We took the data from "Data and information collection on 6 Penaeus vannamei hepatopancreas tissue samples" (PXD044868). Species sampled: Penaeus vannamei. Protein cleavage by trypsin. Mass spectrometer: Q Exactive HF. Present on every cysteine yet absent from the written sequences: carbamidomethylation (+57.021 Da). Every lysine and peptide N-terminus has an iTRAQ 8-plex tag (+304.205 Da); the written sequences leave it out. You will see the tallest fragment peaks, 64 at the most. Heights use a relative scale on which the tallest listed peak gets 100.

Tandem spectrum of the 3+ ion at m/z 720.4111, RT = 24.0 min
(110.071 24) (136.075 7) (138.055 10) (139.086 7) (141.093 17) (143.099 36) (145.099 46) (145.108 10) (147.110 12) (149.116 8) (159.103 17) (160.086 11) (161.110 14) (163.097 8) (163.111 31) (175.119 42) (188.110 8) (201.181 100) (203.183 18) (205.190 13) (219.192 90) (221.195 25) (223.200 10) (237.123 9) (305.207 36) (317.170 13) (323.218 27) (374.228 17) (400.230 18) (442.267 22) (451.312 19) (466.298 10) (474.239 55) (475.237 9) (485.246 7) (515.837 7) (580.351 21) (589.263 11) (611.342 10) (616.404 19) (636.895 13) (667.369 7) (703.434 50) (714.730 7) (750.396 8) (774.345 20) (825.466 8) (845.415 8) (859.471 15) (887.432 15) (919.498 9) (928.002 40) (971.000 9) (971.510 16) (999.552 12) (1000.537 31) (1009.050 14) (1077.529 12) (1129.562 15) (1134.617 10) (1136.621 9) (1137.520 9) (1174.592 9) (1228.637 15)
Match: HGKVEIIANDQGNR
Probability: 0.99
PTMs: only the fixed ones; Elemental formula: C78[13C]14H155N29[15N]2O28; Calculated monoisotopic mass: 2158.2068 Da; Intensity explained: 26%; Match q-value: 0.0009; Specificity: one end was not made by the enzyme; Stretches of unproven order: G2-K3, A8-N9, Q11-N13
Labelled peaks: 110.071 immonium H, 175.119 y1, 442.267 b1, 466.298 b3^2, 474.239 y4, 515.837 b4^2, 580.351 b5^2, 589.263 y5, 636.895 b6^2, 714.730 precursor-NH3^3, 774.345 y7, 859.471 y13^2, 887.432 y8, 1000.537 y9, 1129.562 y10, 1228.637 y11